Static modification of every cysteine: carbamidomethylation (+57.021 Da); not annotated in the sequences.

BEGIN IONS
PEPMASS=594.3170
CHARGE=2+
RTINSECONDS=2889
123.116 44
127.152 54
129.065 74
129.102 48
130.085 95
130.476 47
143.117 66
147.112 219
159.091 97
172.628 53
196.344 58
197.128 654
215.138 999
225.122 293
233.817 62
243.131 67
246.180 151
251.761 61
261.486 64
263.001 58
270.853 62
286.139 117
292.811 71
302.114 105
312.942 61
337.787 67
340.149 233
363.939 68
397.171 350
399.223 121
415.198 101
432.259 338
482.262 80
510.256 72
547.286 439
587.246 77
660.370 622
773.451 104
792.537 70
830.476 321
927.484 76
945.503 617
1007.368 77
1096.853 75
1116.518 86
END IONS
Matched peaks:
y1 +K	147.112
y2 +V	246.180
y3 +W	432.259
y4 +D	547.286
y5 +I	660.370
y6 +L	773.451
y7 +G	830.476
y8 +D	945.503
b2 +EI	243.131
y1-H2O	129.102
y1-NH3	130.085
y8-H2O	927.484
b2-H2O	225.122
b3-H2O	340.149
b4-H2O	397.171
b5-H2O	510.256
a2	215.138
int IDG	286.139
int DW	302.114
int IDGL	399.223
int IDW	415.198
imm(W)	159.091
Match: EIDGLIDWVK
P(correct): 0.99
Elemental formula: C55H86N12O17
Monoisotopic mass: 1186.6234 Da
Mass error: -3.3 ppm
Cleavages seen: 8 of 9
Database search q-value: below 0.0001
Protein match: Aspartate--tRNA ligase (aspS, A5FKJ2)
Position in protein: 331-340
Precursor neutral mass: 1186.619 Da

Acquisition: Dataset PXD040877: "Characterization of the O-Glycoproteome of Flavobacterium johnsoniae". Derived from Flavobacterium johnsoniae UW101. Protease for the digest: trypsin. Instrument = Orbitrap Fusion Lumos.